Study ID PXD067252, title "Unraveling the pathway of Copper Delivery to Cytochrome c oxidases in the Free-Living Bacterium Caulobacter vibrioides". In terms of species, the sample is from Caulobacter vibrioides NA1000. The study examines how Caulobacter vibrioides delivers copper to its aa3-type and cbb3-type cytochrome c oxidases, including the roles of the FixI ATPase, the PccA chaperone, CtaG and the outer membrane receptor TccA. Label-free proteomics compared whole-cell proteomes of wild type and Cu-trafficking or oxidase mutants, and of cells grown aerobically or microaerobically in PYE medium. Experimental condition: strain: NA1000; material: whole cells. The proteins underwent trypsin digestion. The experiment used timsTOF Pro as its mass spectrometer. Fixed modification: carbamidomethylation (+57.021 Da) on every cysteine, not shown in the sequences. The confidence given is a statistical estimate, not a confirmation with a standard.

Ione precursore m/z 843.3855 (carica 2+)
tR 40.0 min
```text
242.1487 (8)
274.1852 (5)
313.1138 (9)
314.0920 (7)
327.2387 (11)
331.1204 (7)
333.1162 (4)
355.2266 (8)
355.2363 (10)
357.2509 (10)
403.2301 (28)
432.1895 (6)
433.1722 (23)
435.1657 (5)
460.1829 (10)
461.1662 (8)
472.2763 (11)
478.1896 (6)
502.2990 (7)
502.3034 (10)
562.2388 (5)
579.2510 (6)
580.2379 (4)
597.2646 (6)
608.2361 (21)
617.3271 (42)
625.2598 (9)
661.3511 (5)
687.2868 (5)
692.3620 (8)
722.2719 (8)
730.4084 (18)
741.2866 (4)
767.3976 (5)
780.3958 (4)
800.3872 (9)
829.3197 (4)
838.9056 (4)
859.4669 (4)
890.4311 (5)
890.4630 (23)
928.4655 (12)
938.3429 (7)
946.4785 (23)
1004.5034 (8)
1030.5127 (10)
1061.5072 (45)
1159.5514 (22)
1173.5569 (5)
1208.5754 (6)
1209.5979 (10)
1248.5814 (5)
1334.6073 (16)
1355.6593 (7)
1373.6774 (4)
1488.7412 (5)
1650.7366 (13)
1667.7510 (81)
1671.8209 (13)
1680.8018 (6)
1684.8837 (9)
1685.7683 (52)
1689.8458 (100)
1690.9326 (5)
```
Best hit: QSDFFDTDIDVEVR
Conf.: 0.99
Also possible: -
Mods: none
Chemical formula: C73H108N18O28
Theoretical neutral mass: 1684.7580 Da
Mass error: -0.9 ppm
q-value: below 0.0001
Protein: GTP pyrophosphokinase rsh (spoT, A0A0H3C9W6)
Location: 703-716
Organism: Caulobacter vibrioides
Measured neutral mass: 1684.756 Da
Residues whose order the peaks leave open: Q1-D3, T7-D8, V13-R14
Ion assignments:
mz,ion
274.19,y2
313.11,b3-18
314.09,b3-17
331.12,b3
403.23,y3
460.18,b4-18
461.17,b4-17
478.19,b4
502.30,y4
597.26,a5
608.24,b5-17
617.33,y5
625.26,b5
722.27,b6-18
730.41,y6
928.47,y8-18
938.34,b8-18
946.48,y8
1061.51,y9
1208.58,y10
1355.66,y11
1685.77,precursor